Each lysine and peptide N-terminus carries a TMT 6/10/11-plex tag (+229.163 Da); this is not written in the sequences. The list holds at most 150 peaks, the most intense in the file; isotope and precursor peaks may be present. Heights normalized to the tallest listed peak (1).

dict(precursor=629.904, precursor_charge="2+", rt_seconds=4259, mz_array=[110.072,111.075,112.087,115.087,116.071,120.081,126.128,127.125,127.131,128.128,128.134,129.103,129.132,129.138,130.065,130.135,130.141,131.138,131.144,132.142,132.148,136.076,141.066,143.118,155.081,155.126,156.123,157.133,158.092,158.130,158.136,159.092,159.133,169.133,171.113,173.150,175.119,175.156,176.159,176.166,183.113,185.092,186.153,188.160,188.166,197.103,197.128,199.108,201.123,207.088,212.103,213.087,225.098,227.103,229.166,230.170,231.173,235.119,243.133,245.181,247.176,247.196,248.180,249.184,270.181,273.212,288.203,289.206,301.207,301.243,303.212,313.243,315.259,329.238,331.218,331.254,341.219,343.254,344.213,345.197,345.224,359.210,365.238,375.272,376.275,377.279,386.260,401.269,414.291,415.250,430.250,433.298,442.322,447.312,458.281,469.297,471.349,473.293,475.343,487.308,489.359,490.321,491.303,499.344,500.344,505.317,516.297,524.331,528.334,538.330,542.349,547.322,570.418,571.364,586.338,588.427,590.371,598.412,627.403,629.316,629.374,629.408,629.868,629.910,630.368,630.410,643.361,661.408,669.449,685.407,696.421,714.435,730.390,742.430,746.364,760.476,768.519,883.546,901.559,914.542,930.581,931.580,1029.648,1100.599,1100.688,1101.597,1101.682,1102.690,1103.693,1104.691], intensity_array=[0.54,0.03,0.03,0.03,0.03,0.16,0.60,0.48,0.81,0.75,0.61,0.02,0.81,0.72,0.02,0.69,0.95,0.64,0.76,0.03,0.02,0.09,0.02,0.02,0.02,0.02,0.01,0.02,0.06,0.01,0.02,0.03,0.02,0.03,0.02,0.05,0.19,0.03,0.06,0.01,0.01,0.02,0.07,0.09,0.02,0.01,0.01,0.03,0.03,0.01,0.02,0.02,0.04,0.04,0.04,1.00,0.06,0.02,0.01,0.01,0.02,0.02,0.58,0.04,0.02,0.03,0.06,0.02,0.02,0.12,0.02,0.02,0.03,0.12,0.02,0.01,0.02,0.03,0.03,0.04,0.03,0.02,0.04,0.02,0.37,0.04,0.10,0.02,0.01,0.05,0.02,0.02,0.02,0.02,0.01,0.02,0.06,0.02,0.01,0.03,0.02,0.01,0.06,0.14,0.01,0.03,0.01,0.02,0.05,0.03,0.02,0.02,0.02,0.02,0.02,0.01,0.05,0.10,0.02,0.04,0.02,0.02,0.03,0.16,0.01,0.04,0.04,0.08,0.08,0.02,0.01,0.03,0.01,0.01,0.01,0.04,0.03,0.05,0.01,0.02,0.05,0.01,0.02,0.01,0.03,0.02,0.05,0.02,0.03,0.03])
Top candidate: VGLVAVDK, probability 0.99
Modified residues: only the fixed ones; Calculated mass: 1257.8062 Da; Matched intensity: 72%; Cleavages seen: 7 of 7; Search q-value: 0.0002; Order not fixed by the main ion series: none
Peak labels:
230.170,tag ion
130.141,tag reporter
127.131,tag reporter
129.132,tag reporter
131.144,tag reporter
128.128,tag reporter
129.138,tag reporter
130.135,tag reporter
131.138,tag reporter
128.134,tag reporter
126.128,tag reporter
127.125,tag reporter
376.275,y1+
629.910,p++
499.344,b3+
301.243,a1+
329.238,b1+
386.260,b2+
598.412,b4+
669.449,b5+
661.408,y4+
471.349,a3+
231.173,tag ion 13C
491.303,y2+
930.581,y7+
883.546,b7+
590.371,y3+
377.279,y1+ 13C
760.476,y5+
630.410,p++ 13C
768.519,b6+
132.142,tag reporter 13C
570.418,a4+
270.181,int(GLV)
341.219,int(GLVA)
132.148,tag reporter 13C
473.293,y2-H2O+
931.580,y7+ 13C
500.344,b3+ 13C

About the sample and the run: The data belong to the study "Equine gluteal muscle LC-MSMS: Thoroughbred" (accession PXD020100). The biological material was derived from Equus caballus. Protein digestion was performed with trypsin. Spectra were acquired on Q Exactive HF.